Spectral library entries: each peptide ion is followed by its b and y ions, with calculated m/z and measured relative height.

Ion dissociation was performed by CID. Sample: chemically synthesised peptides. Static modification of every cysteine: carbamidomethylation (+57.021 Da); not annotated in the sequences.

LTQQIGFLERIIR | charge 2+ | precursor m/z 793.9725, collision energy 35
288.20[83] y2 / 343.20[63] b3 / 400.26[32] y6^2+ / 401.29[391] y3 / 471.26[254] b4 / 473.80[37] y7^2+
502.31[90] y8^2+ / 557.39[776] y4 / 558.85[278] y9^2+ / 584.34[161] b5 / 593.83[84] b10^2+ / 622.88[220] y10^2+
641.36[65] b6 / 650.37[47] b11^2+ / 686.91[299] y11^2+ / 706.92[35] b12^2+ / 737.43[360] y12^2+ / 788.43[7] b7
799.51[39] y6 / 901.51[53] b8 / 946.58[95] y7 / 1003.60[409] y8 / 1030.56[93] b9 / 1116.69[125] y9
1186.66[210] b10 / 1244.75[54] y10 / 1299.74[219] b11 / 1372.81[13] y11 / 1412.83[999] b12 / 1473.85[4] y12

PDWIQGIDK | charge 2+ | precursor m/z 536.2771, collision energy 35
213.09[300] b2 / 262.14[140] y2 / 337.20[4] y6^2+ / 375.22[24] y3 / 399.17[360] b3 / 430.24[52] y7^2+
432.25[399] y4 / 487.75[4] y8^2+ / 512.25[173] b4 / 560.30[358] y5 / 640.31[157] b5 / 673.39[464] y6
697.33[37] b6 / 810.41[111] b7 / 859.47[999] y7 / 925.44[227] b8 / 974.49[338] y8

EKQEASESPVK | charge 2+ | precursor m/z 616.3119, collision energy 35
258.14[183] b2 / 323.67[75] y6^2+ / 337.16[80] b6^2+ / 343.23[176] y3 / 359.19[23] y7^2+ / 386.20[272] b3
401.68[31] b7^2+ / 423.71[104] y8^2+ / 430.27[642] y4 / 445.20[76] b8^2+ / 515.25[369] b4 / 551.79[355] y10^2+
559.31[193] y5 / 586.28[253] b5 / 646.34[782] y6 / 673.32[74] b6 / 717.38[845] y7 / 802.36[195] b7
846.42[664] y8 / 974.48[999] y9 / 1085.51[190] b10 / 1102.57[27] y10